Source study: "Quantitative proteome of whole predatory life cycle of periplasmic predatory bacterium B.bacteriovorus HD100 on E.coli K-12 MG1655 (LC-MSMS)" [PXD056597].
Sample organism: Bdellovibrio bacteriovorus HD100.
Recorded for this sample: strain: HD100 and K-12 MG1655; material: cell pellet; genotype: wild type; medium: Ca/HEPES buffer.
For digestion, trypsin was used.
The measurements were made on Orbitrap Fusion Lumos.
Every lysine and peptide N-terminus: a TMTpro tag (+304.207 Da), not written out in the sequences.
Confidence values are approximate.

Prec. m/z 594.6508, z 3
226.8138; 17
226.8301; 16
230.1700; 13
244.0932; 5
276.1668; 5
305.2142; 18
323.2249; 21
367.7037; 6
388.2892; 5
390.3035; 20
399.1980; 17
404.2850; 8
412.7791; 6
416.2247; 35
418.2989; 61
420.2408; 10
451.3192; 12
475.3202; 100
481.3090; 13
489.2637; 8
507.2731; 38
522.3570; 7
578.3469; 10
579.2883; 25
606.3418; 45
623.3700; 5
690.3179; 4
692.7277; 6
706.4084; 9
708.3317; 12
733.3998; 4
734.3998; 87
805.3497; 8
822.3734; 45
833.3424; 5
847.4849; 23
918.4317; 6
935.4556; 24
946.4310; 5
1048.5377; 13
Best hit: DSVQILNEYPGSR
Estimated confidence: very strong
Runners-up: none
Chemical formula: C71[13C]7H125N19[15N]2O26; Calculated monoisotopic mass: 1780.9280 Da; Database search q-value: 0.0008; Precursor neutral mass: 1780.931 Da; Order not fixed by the main ion series: P10-R13
Fragment ions:
226.8138; 17 [unknown]
226.8301; 16 [unknown]
230.1700; 13 [unknown]
244.0932; 5 [int(NE)]
276.1668; 5 [unknown]
305.2142; 18 [tag ion]
323.2249; 21 [unknown]
367.7037; 6 [unknown]
388.2892; 5 [unknown]
390.3035; 20 [unknown]
399.1980; 17 [y4-NH3]
404.2850; 8 [unknown]
412.7791; 6 [unknown]
416.2247; 35 [y4]
418.2989; 61 [unknown]
420.2408; 10 [b1]
451.3192; 12 [unknown]
475.3202; 100 [unknown]
481.3090; 13 [unknown]
489.2637; 8 [b2-H2O]
507.2731; 38 [b2]
522.3570; 7 [unknown]
578.3469; 10 [a3]
579.2883; 25 [y5]
606.3418; 45 [b3]
623.3700; 5 [unknown]
690.3179; 4 [y6-H2O]
692.7277; 6 [unknown]
706.4084; 9 [a4]
708.3317; 12 [y6]
733.3998; 4 [unknown]
734.3998; 87 [b4]
805.3497; 8 [y7-NH3]
822.3734; 45 [y7]
833.3424; 5 [unknown]
847.4849; 23 [b5]
918.4317; 6 [y8-NH3]
935.4556; 24 [y8]
946.4310; 5 [unknown]
1048.5377; 13 [y9]